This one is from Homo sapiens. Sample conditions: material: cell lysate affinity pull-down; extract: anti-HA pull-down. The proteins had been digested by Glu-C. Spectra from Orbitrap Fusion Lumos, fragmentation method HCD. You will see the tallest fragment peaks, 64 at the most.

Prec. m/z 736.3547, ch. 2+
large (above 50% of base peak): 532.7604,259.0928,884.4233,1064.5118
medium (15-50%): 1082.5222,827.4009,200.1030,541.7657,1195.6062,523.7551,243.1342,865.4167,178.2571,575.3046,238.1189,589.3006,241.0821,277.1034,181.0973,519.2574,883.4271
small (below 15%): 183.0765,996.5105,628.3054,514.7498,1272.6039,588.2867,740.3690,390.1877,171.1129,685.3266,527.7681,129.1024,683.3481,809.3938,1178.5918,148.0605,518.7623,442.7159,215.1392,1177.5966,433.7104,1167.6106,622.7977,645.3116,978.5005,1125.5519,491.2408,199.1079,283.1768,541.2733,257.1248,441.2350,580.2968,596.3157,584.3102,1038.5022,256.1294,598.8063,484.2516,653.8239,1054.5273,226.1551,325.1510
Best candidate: AQGPKGGSGSGPTIEE (0.99)
Modified residues: none; Theoretical neutral mass: 1470.6951 Da; Error: -0.1 ppm; Matched intensity: 75%; Bond coverage: 11 of 15; Protein: Heat shock 70 kDa protein 1A (HSPA1A, P0DMV8); Protein positions: 624-639; Taxon: Homo sapiens; Peptide ends: one end was not made by the enzyme
Fragment annotation:
532.7604: b13-H2O²⁺
259.0928: y2-H2O
884.4233: b11
1064.5118: b13-H2O
1082.5222: b13
827.4009: b10
200.1030: b2
541.7657: b13²⁺
1195.6062: b14
243.1342: int IE
238.1189: int GPT-H2O
589.3006: b14-H2O²⁺
277.1034: y2
181.0973: int PT-H2O
183.0765: b2-NH3
1272.6039: y14
588.2867: y5
740.3690: b9
390.1877: y3
171.1129: int PT-CO
683.3481: b8
809.3938: b10-H2O
1178.5918: b14-NH3
148.0605: y1
442.7159: b11²⁺
215.1392: int TI
1177.5966: b14-H2O
433.7104: b11-H2O²⁺
1167.6106: a14
645.3116: y6
491.2408: y4
199.1079: int PT
283.1768: int GPK
257.1248: b3
441.2350: int PTIE
596.3157: b7
256.1294: int GPT
484.2516: int PKGGSG
653.8239: b15-H2O²⁺
1054.5273: a13
226.1551: int PK